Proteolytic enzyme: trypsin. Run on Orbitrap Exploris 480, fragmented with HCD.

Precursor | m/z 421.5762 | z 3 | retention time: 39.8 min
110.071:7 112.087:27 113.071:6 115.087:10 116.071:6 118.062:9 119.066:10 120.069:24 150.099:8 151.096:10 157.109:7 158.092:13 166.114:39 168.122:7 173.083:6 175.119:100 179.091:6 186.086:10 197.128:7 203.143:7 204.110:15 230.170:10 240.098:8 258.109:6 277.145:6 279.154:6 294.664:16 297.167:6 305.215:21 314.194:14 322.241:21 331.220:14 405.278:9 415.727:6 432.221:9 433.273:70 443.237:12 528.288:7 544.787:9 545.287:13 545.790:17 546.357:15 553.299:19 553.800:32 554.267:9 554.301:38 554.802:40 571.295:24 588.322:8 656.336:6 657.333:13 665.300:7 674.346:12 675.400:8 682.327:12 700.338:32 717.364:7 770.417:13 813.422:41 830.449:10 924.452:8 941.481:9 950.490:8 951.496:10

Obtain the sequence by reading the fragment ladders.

The neutral mass is 1261.707 Da for the 3+ precursor at m/z 421.5762.

y ions, from the C-terminus, starting at water plus a proton (19.018):
y1 175.119: +156.101 = R
y2 331.220: +156.101 = R
y4 588.322: +257.102 = a gap that may be A + W, or C(+57.02) + P, or E + Q (this step gives no order)
y5 717.364: +129.042 = E
y6 830.449: +113.085 = L/I
Intact peptide (MH+) less the final y ion: 432.27 = Q with the terminal +304.21

b ions read from the N-terminal end; the starting point is a proton (1.007):
b1 433.273: +432.266 = Q with the terminal +304.21
b2 546.357: +113.084 = L/I
b3 675.400: +129.043 = E

Sequence with mass gaps: [+304.2071]-QLE[257.102 Da]RR. L = Leu or Ile.

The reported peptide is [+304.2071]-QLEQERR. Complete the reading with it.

257.102 = QE (calculated 257.101)
Whole peptide: calculated 1261.706 Da, measured 1261.707.

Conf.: secure, 98%
Fragment ions: 112.087 -> imm(R-NH3); 157.109 -> y1-H2O; 158.092 -> y1-NH3; 166.114 -> y2^2; 175.119 -> y1; 240.098 -> int EQ-H2O; 258.109 -> int EQ; 294.664 -> y4^2; 305.215 -> tag ion; 314.194 -> y2-NH3; 331.220 -> y2; 405.278 -> a1; 415.727 -> y6^2; 433.273 -> b1; 443.237 -> y3-NH3; 546.357 -> b2; 571.295 -> y4-NH3; 588.322 -> y4; 675.400 -> b3; 700.338 -> y5-NH3; 717.364 -> y5; 813.422 -> y6-NH3; 830.449 -> y6